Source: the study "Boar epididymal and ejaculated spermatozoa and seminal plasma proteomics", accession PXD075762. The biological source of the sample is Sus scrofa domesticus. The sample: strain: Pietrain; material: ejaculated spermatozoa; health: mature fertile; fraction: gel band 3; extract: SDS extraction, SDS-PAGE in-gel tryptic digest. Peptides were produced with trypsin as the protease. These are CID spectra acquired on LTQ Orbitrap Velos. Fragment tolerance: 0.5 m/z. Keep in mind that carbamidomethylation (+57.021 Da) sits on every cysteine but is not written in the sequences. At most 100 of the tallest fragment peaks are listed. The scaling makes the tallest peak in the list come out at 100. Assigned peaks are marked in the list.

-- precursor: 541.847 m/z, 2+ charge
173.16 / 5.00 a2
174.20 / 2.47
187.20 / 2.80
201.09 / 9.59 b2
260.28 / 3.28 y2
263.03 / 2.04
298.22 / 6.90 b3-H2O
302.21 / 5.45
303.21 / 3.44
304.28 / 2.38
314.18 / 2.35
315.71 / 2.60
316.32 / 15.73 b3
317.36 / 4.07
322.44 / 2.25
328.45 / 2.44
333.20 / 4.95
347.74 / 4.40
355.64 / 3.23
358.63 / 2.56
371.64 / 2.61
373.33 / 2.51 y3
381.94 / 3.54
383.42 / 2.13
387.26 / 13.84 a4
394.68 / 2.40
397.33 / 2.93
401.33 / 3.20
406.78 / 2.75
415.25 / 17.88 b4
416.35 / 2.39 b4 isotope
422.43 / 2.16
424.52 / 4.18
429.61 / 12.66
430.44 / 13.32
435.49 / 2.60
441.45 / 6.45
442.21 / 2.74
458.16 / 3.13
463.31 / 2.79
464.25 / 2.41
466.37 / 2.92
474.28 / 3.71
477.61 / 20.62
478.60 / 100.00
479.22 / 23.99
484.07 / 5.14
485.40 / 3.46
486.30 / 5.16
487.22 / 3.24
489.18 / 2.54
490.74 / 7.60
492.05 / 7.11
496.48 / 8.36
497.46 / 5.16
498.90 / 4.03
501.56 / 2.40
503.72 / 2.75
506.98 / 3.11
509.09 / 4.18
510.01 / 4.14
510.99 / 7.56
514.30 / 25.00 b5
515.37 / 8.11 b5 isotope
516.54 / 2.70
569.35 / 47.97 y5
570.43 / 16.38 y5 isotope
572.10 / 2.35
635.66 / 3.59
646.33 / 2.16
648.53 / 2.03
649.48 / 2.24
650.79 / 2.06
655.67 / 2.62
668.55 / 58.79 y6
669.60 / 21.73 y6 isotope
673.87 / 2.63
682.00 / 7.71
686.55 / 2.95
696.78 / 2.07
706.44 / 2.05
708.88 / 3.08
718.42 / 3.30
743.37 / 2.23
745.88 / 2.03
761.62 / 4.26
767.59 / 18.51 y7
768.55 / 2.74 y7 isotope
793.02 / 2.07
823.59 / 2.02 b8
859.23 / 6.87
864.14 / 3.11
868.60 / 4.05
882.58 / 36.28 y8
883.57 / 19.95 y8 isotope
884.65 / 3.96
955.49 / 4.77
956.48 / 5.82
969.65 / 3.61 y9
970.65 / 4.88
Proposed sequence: LSDVVPVILK
How sure: confident, 99%
Formula: C51H91N11O14
Bond coverage: 7 of 9
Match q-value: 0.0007